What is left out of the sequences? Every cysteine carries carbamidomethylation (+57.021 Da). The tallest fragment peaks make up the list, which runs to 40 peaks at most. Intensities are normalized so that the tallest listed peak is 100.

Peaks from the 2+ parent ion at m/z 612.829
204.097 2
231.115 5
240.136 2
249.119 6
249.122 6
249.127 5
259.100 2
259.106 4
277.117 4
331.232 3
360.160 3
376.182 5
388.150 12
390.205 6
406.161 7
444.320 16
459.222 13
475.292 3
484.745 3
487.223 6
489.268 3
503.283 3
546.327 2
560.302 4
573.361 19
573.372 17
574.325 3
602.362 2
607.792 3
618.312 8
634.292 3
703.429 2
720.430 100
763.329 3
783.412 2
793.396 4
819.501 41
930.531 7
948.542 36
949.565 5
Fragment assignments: 331.232 = y3; 444.320 = y4; 573.361 = y5; 720.430 = y6; 819.501 = y7; 948.542 = y8; 277.117 = b2; 406.161 = b3; 930.531 = y8-H2O; 259.106 = b2-H2O; 388.150 = b3-H2O; 487.223 = b4-H2O; 634.292 = b5-H2O; 763.329 = b6-H2O; 249.122 = a2; 390.205 = int FEL; 489.268 = int VFEL
Interpretation: EFEVFELLAK
Confidence: confident, 99%
Elemental formula: C59H89N11O17
Monoisotopic mass: 1223.6438 Da
Matched intensity: 73%
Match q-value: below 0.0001
Measured neutral mass: 1223.643 Da
Order not fixed by the main ion series: E1-F2, L8-K10

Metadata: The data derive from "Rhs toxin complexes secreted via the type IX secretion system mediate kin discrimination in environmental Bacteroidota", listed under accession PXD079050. Species sampled: Chryseobacterium nematophagum. The sample: material: culture supernatant (secreted proteins); time: overnight culture; extract: TCA precipitation. Digestion of the proteins employed trypsin. Data were collected on timsTOF HT.